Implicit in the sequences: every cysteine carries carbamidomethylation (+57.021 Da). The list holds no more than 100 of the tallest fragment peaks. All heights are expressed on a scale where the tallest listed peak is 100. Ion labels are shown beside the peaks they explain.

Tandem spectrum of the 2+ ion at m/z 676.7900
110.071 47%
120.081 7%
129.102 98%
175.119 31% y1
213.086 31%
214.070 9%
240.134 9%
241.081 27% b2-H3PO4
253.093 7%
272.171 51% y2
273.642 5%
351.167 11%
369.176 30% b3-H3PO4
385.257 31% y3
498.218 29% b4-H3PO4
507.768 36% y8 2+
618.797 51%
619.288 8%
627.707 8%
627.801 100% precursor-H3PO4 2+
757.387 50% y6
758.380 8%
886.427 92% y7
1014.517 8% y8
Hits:
- [Acetyl]-S[Phospho]EKEENELPR [confident, 99%]
Modified residues: acetylation on the N-terminus and phosphorylation on S1
Formula: C52H86N15O25P
Calculated mass: 1351.5657 Da
Error: -0.2 ppm
Intensity explained: 62%
Cleavages seen: 6 of 9
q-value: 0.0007
From protein: Major facilitator superfamily (MFS) profile domain-containing protein (mfsd-8.3, Q9N3G2)
Residues the ladder does not order: S1-E2, E5-E7

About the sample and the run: The origin of the sample is Caenorhabditis elegans. The sample: material: whole animals, neuronal proteins labelled by TurboID; genotype: pan-neuronal pkc-1(A160E) gain of function; pan-neuronal TurboID; time: young adult; extract: streptavidin-enriched proteins, phosphopeptides. Enzyme used for proteolysis: trypsin. Setup: Q Exactive HF, HCD.